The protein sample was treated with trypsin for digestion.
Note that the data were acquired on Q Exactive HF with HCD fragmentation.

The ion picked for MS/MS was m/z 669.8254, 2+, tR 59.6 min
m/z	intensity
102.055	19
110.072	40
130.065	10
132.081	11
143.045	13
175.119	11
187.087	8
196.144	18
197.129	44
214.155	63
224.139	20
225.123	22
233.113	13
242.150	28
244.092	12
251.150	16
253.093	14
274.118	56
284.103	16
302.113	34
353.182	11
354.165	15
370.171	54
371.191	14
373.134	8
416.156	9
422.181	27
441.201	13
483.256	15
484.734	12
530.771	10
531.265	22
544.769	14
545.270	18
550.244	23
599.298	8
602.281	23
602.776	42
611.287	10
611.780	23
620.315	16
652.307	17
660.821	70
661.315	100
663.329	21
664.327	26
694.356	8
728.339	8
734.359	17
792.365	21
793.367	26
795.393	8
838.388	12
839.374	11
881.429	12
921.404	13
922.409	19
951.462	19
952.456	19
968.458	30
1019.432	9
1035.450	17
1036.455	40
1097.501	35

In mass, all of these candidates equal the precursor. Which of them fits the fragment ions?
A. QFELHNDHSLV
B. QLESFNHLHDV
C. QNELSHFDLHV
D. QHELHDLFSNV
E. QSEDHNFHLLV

QLESFNHLHDV, candidate B. Tally of matched b and y ions: 1 for A, 12 for B, 2 for C, 1 for D and 1 for E.

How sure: 99%
Matched peaks: 102.055: immonium E; 110.072: immonium H; 214.155: a2; 224.139: b2-H2O; 225.123: b2-NH3; 233.113: y2; 242.150: b2; 251.150: int(HL); 253.093: int(HD); 353.182: b3-H2O; 354.165: b3-NH3; 370.171: y3; 371.191: b3; 441.201: b4-NH3; 483.256: y4; 484.734: y8²⁺; 544.769: b9-H2O²⁺; 545.270: b9-H2O²⁺ M+1; 602.281: b10-H2O²⁺; 602.776: b10-NH3²⁺; 611.287: b10²⁺; 620.315: y5; 660.821: precursor-H2O²⁺; 661.315: precursor-NH3²⁺; 734.359: y6; 838.388: b7-H2O; 839.374: b7-NH3; 881.429: y7; 951.462: b8-H2O; 952.456: b8-NH3; 968.458: y8; 1097.501: y9
Another precursor seems to contribute: DWNEELQSC[Carbamidomethyl]R/2 at m/z 668.78, with 175.119: y1; 302.113: b2; 416.156: b3; 422.181: y3; 550.244: y4; 663.329: y5; 792.365: y6; 921.404: y7; 1035.450: y8